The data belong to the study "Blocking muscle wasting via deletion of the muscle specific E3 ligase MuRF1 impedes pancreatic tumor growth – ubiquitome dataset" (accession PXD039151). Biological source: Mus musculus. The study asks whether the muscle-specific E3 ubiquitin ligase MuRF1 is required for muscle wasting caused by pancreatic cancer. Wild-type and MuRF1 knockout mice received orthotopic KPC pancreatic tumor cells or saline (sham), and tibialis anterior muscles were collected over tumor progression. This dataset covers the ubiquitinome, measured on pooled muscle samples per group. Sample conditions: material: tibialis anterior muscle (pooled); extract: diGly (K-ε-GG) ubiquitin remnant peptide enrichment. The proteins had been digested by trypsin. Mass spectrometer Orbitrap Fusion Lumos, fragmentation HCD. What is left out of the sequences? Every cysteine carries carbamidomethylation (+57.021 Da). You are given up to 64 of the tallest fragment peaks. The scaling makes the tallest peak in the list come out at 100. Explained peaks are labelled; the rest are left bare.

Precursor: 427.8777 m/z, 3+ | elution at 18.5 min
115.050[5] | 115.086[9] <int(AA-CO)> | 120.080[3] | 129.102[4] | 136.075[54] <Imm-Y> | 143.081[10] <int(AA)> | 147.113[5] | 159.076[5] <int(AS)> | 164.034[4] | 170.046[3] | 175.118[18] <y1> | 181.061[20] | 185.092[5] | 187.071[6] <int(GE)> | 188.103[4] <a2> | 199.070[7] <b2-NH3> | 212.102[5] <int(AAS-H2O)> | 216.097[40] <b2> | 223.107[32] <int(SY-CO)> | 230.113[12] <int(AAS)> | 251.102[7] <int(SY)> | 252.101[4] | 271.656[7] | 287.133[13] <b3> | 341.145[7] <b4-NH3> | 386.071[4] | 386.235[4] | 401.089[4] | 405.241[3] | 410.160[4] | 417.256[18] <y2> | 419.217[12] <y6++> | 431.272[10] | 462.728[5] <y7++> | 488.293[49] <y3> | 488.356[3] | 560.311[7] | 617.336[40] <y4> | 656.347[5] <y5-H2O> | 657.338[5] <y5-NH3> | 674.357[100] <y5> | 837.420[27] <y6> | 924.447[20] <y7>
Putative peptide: SQAASYGEAK[GG]R (confidence 99%)
Mods: a diglycine remnant of ubiquitin on K10
Elemental formula: C52H84N18O20
Error: +0.3 ppm
Bonds covered: 9 of 10
Organism: Mus musculus
Measured neutral mass: 1280.611 Da
Order not fixed by the main ion series: S1-Q2